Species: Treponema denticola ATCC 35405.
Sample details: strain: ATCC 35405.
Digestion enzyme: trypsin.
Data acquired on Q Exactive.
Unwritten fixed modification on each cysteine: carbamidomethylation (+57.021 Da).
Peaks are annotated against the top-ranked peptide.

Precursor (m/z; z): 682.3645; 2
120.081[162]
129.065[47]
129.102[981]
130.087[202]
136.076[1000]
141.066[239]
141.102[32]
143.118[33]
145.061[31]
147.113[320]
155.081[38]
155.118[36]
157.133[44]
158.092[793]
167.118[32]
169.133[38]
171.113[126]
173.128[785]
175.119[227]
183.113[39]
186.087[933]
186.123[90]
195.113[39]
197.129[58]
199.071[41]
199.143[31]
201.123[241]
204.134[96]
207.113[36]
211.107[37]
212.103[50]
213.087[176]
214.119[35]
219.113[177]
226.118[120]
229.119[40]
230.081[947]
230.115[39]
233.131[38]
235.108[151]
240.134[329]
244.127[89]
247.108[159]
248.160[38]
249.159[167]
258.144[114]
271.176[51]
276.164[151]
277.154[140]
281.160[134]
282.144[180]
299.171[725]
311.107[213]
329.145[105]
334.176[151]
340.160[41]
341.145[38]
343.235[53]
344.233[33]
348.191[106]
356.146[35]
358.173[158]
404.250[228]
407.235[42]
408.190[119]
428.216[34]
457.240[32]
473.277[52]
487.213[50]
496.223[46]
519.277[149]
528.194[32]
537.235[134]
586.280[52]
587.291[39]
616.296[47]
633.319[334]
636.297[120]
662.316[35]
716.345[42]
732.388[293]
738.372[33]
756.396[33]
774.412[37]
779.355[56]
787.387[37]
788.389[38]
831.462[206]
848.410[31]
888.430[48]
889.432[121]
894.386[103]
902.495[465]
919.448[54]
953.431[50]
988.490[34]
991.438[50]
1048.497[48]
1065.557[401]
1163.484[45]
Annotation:
136.076: imm(Y)
129.102: y1-H2O
186.087: b2
158.092: a2
299.171: b3
902.495: y8
1065.557: y9
633.319: y5
147.113: y1
732.388: y6
404.250: y3
831.462: y7
130.087: y1-NH3
282.144: b3-NH3
249.159: internal LY-CO
358.173: internal NDK
235.108: internal YA
334.176: internal YAV
519.277: y4
277.154: internal LY
281.160: b3-H2O
171.113: internal AV
258.144: y2-H2O
348.191: internal ALY
329.145: internal VND
186.123: internal VN-CO
244.127: internal DK
271.176: a3
487.213: internal NDKE
616.296: y5-NH3
207.113: internal YA-CO
214.119: internal VN
428.216: internal VVND
143.118: internal AV-CO
457.240: internal VNDK
199.143: internal VV
Assignment: NALYAVVNDKEK
Conf.: 0.99
Modified residues: none
Intensity explained: 58%
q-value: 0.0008
Organism: Treponema denticola
Observed mass: 1362.714 Da